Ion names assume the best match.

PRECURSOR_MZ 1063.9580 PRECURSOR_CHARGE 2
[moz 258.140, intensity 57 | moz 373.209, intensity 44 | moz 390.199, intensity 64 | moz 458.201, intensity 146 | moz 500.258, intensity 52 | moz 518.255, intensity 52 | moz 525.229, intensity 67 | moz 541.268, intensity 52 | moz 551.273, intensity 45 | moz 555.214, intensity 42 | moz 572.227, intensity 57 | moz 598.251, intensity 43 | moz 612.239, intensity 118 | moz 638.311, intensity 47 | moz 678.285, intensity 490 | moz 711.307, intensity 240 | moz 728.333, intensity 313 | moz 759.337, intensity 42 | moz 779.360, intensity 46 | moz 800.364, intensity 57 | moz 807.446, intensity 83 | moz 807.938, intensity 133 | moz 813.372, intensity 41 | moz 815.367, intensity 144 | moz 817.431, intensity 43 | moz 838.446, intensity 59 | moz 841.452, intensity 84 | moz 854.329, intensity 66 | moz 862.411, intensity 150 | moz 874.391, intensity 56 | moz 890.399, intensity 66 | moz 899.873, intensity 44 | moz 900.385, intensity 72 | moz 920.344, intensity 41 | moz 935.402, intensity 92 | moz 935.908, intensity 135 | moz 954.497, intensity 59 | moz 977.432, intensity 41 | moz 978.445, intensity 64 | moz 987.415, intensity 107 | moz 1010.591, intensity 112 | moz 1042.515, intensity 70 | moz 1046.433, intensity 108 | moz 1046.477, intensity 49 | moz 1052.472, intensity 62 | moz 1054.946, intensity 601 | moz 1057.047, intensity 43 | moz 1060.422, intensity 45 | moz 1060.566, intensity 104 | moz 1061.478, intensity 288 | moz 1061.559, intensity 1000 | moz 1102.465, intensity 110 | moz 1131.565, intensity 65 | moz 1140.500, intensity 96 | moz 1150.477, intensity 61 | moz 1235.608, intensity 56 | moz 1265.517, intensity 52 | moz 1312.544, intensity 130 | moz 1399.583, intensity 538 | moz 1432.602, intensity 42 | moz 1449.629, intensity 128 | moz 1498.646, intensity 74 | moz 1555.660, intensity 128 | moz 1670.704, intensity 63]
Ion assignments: 258.140 (y(2)-H2O), 390.199 (y(3)), 458.201 (b(4)), 518.255 (y(4)), 555.214 (b(5)-NH3), 612.239 (b(6)-NH3), 678.285 (y(5)), 711.307 (b(7)-NH3), 728.333 (b(7)), 815.367 (b(8)), 862.411 (y(7)), 899.873 (y(16)^2), 935.402 (y(17)^2), 935.908 (y(17)^2 M+1), 977.432 (y(8)), 987.415 (b(10)), 1054.946 (prec-H2O^2), 1140.500 (y(9)), 1150.477 (b(11)), 1265.517 (b(12)), 1312.544 (y(11)), 1399.583 (y(12)), 1432.602 (b(14)-NH3), 1449.629 (b(14)), 1498.646 (y(13)), 1555.660 (y(14))
Top candidate: WAAENGVSGDYDALC(cam)QNEK
Estimated confidence: very high, 99%
Molecular formula: C89H131N25O34S; Calculated monoisotopic mass: 2125.9011 Da; Explained intensity: 53%; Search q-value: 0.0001; Neutral mass: 2125.901 Da; Residues whose order the peaks leave open: W1-A2, G9-D10, A13-L14, N17-K19

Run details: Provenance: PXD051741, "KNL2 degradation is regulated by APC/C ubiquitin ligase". Organism of origin: Arabidopsis thaliana. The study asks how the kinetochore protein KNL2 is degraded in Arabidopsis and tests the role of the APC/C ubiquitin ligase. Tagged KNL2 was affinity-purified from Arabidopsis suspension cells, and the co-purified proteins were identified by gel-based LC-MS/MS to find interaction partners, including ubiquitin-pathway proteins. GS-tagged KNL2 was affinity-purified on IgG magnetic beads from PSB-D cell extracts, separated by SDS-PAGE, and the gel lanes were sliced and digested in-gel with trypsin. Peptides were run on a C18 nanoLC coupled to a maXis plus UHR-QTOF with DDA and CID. Recorded for this sample: extract: IgG bead affinity purification, in-gel tryptic digest. Protease for the digest: trypsin. The instrument was maXis.